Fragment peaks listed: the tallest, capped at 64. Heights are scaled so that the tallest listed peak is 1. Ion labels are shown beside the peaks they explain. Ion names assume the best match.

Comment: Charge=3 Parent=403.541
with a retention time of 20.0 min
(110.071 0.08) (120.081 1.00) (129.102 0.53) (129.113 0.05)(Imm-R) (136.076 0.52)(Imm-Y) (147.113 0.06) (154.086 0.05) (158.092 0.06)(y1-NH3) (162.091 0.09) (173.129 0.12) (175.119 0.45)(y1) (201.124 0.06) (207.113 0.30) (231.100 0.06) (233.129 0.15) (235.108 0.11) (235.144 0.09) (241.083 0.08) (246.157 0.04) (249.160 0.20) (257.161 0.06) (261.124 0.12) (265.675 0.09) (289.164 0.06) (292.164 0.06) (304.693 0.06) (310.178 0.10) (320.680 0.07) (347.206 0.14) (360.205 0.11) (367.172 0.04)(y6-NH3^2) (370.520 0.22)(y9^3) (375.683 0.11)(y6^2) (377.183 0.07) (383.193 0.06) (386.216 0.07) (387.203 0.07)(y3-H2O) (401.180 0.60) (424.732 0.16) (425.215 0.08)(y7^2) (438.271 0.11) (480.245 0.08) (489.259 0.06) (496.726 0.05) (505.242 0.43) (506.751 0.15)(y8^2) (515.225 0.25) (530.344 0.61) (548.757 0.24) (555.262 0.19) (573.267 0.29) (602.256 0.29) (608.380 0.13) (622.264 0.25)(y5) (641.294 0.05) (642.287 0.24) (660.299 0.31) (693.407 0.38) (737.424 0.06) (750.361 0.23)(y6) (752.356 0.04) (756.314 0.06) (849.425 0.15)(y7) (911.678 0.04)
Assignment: VPYVKGC[+57.0215]TER
Est. probability: 99%
Modified residues: carbamidomethylation on C7; Elemental formula: C52H85N15O16S; Matched intensity: 21%; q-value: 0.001; Observed mass: 1207.601 Da; Order not fixed by the main ion series: G6-E9

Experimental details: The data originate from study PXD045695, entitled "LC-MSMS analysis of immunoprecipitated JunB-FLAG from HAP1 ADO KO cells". This one is from Homo sapiens. Flag-Trap immunoprecipitation of JUNB-FLAG, on-bead reduction (DTT), alkylation (chloroacetamide), overnight Arg-C digestion, C18 desalting; nanoLC (Ultimate 3000, EASY-spray) coupled to Orbitrap Eclipse, label-free DDA. The sample: strain: HAP1; material: cells; genotype: ADO knockout, transfected with JUNB-FLAG plasmid; health: chronic myelogenous leukemia derived cell line; treatment: non-targeting control siRNA; dose: 25 nM siRNA; medium: IMDM; extract: JUNB-FLAG immunoprecipitation (Flag-Trap), Arg-C digest. Spectra from Orbitrap Eclipse, fragmentation method HCD.